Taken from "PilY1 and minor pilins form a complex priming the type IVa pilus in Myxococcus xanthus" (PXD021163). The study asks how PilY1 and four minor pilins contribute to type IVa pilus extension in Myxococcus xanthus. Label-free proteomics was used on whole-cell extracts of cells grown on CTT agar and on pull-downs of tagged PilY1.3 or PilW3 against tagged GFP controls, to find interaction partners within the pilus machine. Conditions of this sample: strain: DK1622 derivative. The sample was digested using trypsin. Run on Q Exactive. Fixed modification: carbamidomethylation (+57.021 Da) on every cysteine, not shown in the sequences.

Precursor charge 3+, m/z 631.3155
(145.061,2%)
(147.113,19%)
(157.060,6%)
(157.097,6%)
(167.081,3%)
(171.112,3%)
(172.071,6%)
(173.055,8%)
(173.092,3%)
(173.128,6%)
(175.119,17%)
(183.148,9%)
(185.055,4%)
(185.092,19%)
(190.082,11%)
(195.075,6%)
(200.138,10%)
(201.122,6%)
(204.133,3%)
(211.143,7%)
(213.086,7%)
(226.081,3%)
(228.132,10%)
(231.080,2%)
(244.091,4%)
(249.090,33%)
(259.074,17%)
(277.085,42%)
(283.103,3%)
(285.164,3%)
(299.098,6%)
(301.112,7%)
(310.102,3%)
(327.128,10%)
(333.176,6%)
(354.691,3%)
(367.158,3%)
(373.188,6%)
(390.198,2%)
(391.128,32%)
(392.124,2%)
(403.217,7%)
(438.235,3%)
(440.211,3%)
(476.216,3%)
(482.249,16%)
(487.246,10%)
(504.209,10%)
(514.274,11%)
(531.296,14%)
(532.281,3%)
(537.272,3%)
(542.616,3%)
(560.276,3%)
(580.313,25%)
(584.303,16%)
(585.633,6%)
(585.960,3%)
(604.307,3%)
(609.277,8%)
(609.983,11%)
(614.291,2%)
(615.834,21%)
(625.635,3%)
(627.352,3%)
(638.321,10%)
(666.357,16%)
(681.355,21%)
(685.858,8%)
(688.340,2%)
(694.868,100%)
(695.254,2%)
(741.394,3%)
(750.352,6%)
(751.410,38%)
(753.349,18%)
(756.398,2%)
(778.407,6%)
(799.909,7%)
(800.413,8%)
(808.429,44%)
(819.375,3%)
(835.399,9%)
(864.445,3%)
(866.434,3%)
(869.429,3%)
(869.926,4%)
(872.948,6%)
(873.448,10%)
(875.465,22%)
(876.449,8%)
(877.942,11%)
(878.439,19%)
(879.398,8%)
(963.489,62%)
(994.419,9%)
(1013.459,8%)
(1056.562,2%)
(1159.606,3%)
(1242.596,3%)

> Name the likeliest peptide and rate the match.
M[Oxidation]ENLGTAGARPPPPPGGEK
Confidence: 0.99
Other contenders: none close

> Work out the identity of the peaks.
y15^2 694.868 | y17^2 808.429 | b2 277.085 | y16^2 751.410 | a2 249.090 | b3 391.128 | y12^2 580.313 | y9 875.465 | y13^2 615.834 | y7 681.355 | y1 147.113 | b2-H2O 259.074 | y14^2 666.357 | y6 584.303 | precursor-CH4SO^3 609.983 | y18^2 isotope 873.448 | b3-CH4SO 327.128 | y5 487.246 | int. NL-CO 200.138 | b4 504.209 | int. NL 228.132 | y15-H2O^2 685.858 | b2-CH4SO 213.086 | y3 333.176 | y18^2 872.948 | y8 778.407 | int. EN 244.091 | y9^2 438.235 | b4-CH4SO 440.211 | a4 476.216 | int. GAR 285.164 | int. LG 171.112 | y18-NH3^2 864.445 | int. TA 173.092 | precursor-NH3^3 625.635 | int. EN-H2O 226.081 | y4 390.198

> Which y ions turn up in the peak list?
y1, y3, y4, y5, y6, y7, y8, y9, y12, y13, y14, y15, y16, y17 and y18.

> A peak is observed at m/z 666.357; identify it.
It is y14^2 at m/z 666.357: the last 14 residues (TAGARPPPPPGGEK), charge 2+.

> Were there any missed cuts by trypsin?
No missed sites.